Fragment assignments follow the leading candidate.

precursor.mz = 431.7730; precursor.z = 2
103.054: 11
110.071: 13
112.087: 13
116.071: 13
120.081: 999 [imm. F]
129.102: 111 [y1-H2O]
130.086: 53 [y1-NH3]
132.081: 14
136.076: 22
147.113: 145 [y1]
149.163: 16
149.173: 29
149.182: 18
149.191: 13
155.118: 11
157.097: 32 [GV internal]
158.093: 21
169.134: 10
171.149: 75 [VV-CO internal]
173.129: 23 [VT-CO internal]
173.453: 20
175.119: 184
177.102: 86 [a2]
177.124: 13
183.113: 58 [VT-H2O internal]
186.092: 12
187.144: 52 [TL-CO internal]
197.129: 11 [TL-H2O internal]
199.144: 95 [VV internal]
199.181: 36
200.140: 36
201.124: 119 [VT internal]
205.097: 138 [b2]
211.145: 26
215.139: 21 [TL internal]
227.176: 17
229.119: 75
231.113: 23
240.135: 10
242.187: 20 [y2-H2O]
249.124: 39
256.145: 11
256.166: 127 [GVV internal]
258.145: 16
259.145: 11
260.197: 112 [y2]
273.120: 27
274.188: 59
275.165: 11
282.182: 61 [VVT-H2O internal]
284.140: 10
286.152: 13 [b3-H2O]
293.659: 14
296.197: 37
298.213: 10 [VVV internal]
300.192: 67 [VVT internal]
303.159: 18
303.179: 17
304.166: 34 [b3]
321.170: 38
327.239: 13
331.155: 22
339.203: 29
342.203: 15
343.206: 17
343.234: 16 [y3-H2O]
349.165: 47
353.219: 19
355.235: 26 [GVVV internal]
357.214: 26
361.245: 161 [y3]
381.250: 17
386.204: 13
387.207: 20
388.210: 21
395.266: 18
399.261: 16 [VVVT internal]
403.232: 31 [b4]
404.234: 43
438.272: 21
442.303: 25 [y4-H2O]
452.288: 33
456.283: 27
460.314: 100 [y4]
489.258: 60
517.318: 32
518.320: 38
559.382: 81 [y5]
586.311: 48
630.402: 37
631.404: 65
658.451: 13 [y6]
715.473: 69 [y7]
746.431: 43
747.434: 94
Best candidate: FGVVVTLK
Estimated probability: 99%
Other candidates: none in contention
Mods: none | Elemental formula: C42H71N9O10 | Calculated mass: 861.5324 Da | Error: -1.1 ppm | Matched intensity: 63% | Cleavages seen: 7 of 7 | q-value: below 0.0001 | Protein's organism: Fusobacterium nucleatum

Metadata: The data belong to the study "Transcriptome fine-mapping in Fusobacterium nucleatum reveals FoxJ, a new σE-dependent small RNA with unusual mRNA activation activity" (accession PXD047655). The sample is from Fusobacterium nucleatum subsp. nucleatum ATCC 23726. The sample: strain: ATCC 23726; material: cells; genome: NZ_CP028109.1. Proteolysis was carried out with trypsin. Fragmentation: HCD; instrument: Orbitrap Fusion.